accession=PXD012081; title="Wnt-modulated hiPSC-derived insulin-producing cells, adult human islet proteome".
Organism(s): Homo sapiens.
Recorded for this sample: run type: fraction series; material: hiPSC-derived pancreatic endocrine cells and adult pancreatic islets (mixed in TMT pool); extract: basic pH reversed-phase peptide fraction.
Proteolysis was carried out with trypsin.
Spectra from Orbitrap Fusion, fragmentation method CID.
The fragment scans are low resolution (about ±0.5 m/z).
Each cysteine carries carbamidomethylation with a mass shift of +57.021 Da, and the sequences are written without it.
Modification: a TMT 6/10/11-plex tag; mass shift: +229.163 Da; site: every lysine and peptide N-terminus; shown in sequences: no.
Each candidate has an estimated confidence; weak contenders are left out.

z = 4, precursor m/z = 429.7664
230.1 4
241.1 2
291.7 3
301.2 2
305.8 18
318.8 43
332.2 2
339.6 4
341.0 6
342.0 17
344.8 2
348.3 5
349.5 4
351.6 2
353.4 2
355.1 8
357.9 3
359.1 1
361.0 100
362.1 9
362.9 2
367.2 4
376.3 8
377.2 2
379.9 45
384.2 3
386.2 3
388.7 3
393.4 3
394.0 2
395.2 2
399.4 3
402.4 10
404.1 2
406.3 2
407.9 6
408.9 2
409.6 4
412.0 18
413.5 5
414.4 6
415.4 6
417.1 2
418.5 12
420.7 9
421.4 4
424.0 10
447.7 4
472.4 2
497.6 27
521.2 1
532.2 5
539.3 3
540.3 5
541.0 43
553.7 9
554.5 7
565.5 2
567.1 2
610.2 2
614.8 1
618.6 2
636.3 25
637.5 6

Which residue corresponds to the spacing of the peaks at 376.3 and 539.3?
Gap 163.0: tyrosine (Y), residue mass 163.1.

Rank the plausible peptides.
HNELKPYK
Estimated confidence: confident

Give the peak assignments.
376.3 -> y1 | 539.3 -> y2 | 636.3 -> y3 | 318.8 -> y3^2 | 497.6 -> y4^2 | 367.2 -> b1 | 305.8 -> b3^2 | 541.0 -> b5^2 | 361.0 -> b5^3 | 377.2 -> y1+i

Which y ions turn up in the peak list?
y1, y2, y3 and y4.